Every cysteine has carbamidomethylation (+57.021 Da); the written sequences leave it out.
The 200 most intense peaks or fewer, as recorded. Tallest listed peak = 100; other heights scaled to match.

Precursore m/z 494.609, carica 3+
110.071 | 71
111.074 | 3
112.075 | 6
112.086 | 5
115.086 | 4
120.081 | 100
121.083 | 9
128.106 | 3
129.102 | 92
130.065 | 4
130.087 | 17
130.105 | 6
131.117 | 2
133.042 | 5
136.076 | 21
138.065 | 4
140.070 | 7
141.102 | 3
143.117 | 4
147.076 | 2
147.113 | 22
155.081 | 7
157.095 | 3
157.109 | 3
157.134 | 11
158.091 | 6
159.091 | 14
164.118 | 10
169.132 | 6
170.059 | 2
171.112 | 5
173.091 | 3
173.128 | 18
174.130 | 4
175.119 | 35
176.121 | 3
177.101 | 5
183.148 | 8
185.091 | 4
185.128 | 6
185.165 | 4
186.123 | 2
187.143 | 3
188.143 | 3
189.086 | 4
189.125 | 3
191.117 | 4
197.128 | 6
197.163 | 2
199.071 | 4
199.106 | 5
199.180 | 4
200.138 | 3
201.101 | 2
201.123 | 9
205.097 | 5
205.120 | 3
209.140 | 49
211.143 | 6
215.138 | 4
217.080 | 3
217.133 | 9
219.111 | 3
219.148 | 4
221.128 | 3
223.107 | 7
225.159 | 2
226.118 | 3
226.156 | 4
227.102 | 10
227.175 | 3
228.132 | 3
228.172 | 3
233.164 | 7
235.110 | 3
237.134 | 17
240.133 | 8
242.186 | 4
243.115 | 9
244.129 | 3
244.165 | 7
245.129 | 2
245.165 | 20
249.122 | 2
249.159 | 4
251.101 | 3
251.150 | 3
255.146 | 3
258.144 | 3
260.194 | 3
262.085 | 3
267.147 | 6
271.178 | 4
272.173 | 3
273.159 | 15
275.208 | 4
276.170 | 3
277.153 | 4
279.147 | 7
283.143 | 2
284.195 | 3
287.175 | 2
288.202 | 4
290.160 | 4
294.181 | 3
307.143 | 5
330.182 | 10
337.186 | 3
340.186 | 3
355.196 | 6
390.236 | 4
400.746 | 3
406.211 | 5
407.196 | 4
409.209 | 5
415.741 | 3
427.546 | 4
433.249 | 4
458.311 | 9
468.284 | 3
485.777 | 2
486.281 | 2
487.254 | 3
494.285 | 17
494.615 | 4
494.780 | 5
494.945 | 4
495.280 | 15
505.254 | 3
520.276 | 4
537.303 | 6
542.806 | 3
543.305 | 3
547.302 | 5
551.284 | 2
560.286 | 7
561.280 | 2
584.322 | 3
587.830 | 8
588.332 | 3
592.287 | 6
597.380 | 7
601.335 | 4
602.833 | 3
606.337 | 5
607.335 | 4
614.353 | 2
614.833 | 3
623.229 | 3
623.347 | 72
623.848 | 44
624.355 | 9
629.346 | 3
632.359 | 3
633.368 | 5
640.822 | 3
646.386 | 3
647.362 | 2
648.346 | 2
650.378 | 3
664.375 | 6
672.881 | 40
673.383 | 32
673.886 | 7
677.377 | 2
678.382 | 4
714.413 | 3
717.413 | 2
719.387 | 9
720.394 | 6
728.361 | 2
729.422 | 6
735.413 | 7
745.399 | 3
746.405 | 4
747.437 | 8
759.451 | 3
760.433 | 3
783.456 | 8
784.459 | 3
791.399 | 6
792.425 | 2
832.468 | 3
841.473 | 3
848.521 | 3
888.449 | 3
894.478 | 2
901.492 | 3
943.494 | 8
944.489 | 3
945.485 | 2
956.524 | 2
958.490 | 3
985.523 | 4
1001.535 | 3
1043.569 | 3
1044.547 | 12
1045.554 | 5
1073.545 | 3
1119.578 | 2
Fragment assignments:
175.12: y1 +R
288.20: y2 +L
458.31: y4 +GL
400.75: y6^2+ +WR
587.83: y9^2+ +LTC
623.35: y10^2+ +A
672.88: y11^2+ +V
237.13: b2 +HV
157.11: y1-18
158.09: y1-17
271.18: y2-17
597.38: y5-17
783.46: y6-17
943.49: y7-17
1044.55: y8-17
614.83: y10-17^2+
664.38: y11-17^2+
290.16: b3-18
209.14: a2
284.20: int(VAL)
110.07: imm. H
112.09: imm. R-17
133.04: imm. C(cam)
159.09: imm. W
111.07: imm. H isotope
176.12: y1 isotope
588.33: y9^2+ isotope
623.85: y10^2+ isotope
624.36: y10^2+ 2nd isotope
673.38: y11^2+ isotope
673.89: y11^2+ 2nd isotope
784.46: y6-17 isotope
944.49: y7-17 isotope
945.49: y7-17 2nd isotope
1045.55: y8-17 isotope
Possible peptides:
1) HVALTCWRGLLR | 99%
Calculated monoisotopic mass: 1480.8085 Da
Intensity explained: 34%
Backbone bonds with an ion: 7 of 11
Order taken from the database: L4-C6, W7-R8, G9-L10

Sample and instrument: The method of fragmentation was HCD. Sample: chemically synthesised peptides.